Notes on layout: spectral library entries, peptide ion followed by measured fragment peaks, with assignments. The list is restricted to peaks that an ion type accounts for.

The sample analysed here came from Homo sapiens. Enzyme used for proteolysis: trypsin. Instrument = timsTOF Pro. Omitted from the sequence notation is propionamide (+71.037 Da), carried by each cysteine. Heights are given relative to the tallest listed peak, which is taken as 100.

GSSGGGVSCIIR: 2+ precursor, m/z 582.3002
#1 288.20[5] = y2
#2 401.29[6] = y3
#3 575.33[19] = y4
#4 644.35[5] = y5-H2O
#5 662.37[100] = y5
#6 761.43[20] = y6
#7 818.46[35] = y7
#8 875.48[40] = y8
#9 932.50[38] = y9
#10 1001.52[13] = y10-H2O
#11 1019.52[14] = y10
Estimated confidence: near certain

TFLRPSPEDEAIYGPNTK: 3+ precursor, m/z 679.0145
#1 245.08[8] = ED internal
#2 249.12[7] = b2
#3 342.13[5] = PED internal
#4 396.71[8] = y7++
#5 411.19[6] = PSPE internal
#6 442.23[5] = y4-NH3
#7 459.26[32] = y4
#8 516.28[82] = y5
#9 518.31[14] = b4
#10 522.26[15] = b9++
#11 577.78[9] = b10-H2O++
#12 674.40[5] = a6
#13 684.38[9] = b6-H2O
#14 702.40[31] = b6
#15 792.43[65] = y7
#16 863.46[19] = y8
#17 928.50[12] = b8
#18 974.49[6] = y9-H2O
#19 992.50[7] = y9
#20 1043.53[8] = b9
#21 1107.54[7] = y10
#22 1172.56[76] = b10
#23 1243.60[100] = b11
#24 1786.90[18] = y16
Estimated confidence: near certain

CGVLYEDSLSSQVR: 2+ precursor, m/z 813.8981
#1 303.15[16] = a3
#2 331.14[62] = b3
#3 416.24[12] = a4
#4 444.23[24] = b4
#5 579.30[8] = a5
#6 607.29[13] = b5
#7 689.39[8] = y6
#8 736.33[9] = b6
#9 776.43[26] = y7
#10 891.45[38] = y8
#11 1020.50[50] = y9
#12 1183.56[100] = y10
#13 1296.64[44] = y11
Estimated confidence: near certain